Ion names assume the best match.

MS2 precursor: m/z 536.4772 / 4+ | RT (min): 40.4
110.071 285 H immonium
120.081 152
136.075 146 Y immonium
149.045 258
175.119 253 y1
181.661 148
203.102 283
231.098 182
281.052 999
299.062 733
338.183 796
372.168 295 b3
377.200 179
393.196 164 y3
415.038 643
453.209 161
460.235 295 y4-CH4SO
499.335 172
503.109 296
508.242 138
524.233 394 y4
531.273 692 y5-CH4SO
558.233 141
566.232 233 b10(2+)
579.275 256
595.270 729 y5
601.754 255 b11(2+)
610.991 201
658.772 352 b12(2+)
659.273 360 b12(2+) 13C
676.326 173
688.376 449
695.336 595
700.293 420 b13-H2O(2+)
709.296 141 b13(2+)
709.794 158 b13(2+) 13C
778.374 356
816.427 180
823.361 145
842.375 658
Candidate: AYHAM(ox)SSTHEANTMAMM(ox)AR
Reliability: 50%
Other possibilities: AYHAM(ox)SSTHEANTMAM(ox)MAR (confidence 30%); AYHAM(ox)SSTHEANTM(ox)AMMAR (confidence 15%)
The fragments leave the site open.
Protein match: ESAT-6-like protein EsxH (esxH, P9WNK3); Measured neutral mass: 2141.880 Da

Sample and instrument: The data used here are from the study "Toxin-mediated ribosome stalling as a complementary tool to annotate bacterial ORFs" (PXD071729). The sample was obtained from Mycobacterium tuberculosis H37Rv. The protease here was trypsin. These spectra were measured on Orbitrap Eclipse.